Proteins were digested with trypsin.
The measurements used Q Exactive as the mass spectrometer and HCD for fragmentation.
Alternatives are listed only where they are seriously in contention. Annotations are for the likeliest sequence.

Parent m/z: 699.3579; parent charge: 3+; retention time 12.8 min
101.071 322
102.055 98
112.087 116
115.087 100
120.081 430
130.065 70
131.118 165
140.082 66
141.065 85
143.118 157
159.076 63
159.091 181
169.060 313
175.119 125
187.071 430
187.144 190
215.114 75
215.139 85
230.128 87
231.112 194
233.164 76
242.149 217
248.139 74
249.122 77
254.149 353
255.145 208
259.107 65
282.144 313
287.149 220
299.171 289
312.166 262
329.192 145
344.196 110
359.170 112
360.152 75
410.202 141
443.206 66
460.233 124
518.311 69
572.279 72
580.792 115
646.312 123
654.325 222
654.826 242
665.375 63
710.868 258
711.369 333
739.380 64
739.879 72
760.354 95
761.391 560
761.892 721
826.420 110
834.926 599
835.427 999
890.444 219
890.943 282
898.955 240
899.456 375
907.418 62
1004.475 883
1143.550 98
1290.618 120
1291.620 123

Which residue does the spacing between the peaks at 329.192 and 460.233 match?
A residue mass of 131.040, that of methionine (M), matches the observed gap of 131.041.

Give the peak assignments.
835.427 -> y(13)²⁺ iso1 | 1004.475 -> y(8) | 761.892 -> y(12)²⁺ iso1 | 834.926 -> y(13)²⁺ | 761.391 -> y(12)²⁺ | 187.071 -> b(2) | 120.081 -> imm. F | 899.456 -> y(14)²⁺ iso1 | 711.369 -> y(11)²⁺ iso1 | 101.071 -> imm. Q | 169.060 -> b(2)-H2O | 282.144 -> b(3)-H2O | 299.171 -> internal GLQ | 890.943 -> y(14)-NH3²⁺ iso1 | 312.166 -> y(3)-NH3 | 710.868 -> y(11)²⁺ | 654.826 -> y(10)²⁺ iso1 | 898.955 -> y(14)²⁺ | 654.325 -> y(10)²⁺ | 890.444 -> y(14)-NH3²⁺ | 242.149 -> internal LQ | 255.145 -> y(2)-NH3 | 231.112 -> internal FT-H2O | 187.144 -> internal TL-CO | 159.091 -> imm. W | 329.192 -> y(3) | 410.202 -> b(4)-H2O | 175.119 -> y(1) | 460.233 -> y(4) | 1291.620 -> y(10)-NH3 iso1 | 646.312 -> y(5) | 1290.618 -> y(10)-NH3 | 112.087 -> imm. R-NH3 | 580.792 -> y(9)²⁺ | 359.170 -> internal PFN | 826.420 -> y(13)-NH3²⁺ | 102.055 -> a(1) | 1143.550 -> y(9)-NH3 | 760.354 -> y(6) | 215.139 -> internal TL | 249.122 -> internal FT | 572.279 -> y(9)-NH3²⁺ | 518.311 -> internal TLFR | 443.206 -> y(4)-NH3 | 159.076 -> a(2) | 907.418 -> y(7)

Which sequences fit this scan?
* EGLQFTLFRPFNWMGPR - 0.99